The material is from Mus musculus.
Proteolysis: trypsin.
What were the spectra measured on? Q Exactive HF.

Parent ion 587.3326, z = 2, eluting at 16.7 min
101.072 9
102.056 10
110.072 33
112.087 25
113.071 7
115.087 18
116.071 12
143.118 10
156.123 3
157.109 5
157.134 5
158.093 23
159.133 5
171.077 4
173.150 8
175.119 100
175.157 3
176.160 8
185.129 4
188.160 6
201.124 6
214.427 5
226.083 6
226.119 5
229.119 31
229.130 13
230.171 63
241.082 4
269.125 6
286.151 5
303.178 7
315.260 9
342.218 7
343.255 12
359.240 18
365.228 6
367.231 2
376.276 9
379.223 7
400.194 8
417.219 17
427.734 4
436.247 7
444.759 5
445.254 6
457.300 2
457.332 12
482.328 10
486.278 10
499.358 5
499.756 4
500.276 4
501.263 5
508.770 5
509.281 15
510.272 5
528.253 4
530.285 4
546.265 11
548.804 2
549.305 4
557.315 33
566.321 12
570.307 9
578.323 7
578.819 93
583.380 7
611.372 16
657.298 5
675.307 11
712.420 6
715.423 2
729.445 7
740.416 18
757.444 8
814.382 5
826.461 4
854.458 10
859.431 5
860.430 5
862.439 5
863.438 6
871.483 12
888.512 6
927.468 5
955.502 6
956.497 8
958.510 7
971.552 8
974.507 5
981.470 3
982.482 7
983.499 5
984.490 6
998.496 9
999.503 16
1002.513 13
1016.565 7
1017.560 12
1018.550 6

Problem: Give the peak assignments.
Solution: 175.119 = y1 +R; 303.178 = y2 +Q; 417.219 = y3 +N; 546.265 = y4 +E; 675.307 = y5 +E; 343.255 = b1 +[+229.1629]-L; 499.358 = b2 +R; 757.444 = b4 +EE; 379.223 = b4^2; 871.483 = b5 +N; 436.247 = b5^2; 500.276 = b6^2 +Q; 157.109 = y1-H2O; 158.093 = y1-NH3; 286.151 = y2-NH3; 400.194 = y3-NH3; 528.253 = y4-H2O; 657.298 = y5-H2O; 814.382 = y6-NH3; 482.328 = b2-NH3; 611.372 = b3-NH3; 740.416 = b4-NH3; 854.458 = b5-NH3; 427.734 = b5-NH3^2; 315.260 = a1; 729.445 = a4; 578.323 = p-H2O^2; 578.819 = p-NH3^2; 101.072 = imm. Q; 102.056 = imm. E; 112.087 = imm. R-NH3; 230.171 = whole tag

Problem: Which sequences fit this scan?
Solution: {"[+229.1629]-LREENQR": "99%"}

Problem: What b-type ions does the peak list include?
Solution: b1, b2, b4, b5 and b6.

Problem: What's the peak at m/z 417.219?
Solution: The ion y3 accounts for m/z 417.219: the last 3 residues (NQR), charge 1+.

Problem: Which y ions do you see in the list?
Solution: y1, y2, y3, y4 and y5.